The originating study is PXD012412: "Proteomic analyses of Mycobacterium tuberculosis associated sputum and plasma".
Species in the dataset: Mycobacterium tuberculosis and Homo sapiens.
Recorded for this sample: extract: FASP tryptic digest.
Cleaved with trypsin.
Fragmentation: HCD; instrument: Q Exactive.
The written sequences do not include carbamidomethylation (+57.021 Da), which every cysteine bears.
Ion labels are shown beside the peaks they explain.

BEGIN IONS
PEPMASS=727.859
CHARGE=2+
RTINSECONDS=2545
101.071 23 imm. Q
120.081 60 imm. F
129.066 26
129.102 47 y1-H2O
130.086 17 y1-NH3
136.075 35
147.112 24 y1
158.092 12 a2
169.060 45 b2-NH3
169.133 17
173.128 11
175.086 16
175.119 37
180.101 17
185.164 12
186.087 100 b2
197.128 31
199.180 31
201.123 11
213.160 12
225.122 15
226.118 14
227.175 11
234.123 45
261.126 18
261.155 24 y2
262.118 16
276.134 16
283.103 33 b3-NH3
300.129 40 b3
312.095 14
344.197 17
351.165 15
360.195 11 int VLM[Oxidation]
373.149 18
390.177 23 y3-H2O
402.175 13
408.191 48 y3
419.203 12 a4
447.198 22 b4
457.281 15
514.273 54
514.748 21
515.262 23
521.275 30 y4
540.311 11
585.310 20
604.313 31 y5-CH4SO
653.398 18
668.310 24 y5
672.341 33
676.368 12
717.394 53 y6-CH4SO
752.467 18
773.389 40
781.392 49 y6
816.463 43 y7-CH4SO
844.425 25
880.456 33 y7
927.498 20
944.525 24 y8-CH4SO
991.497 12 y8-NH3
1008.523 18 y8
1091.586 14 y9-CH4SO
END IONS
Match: GQNFQVLM[Oxidation]IM[Oxidation]NK (near certain, 99%)
Modified residues: oxidation on M8 and oxidation on M10
Molecular formula: C62H103N17O19S2
Calculated monoisotopic mass: 1453.7058 Da
Protein match: Protein-glutamine gamma-glutamyltransferase E (TGM3, Q08188)
Organism: Homo sapiens
Precursor neutral mass: 1453.703 Da
Order taken from the database: G1-Q2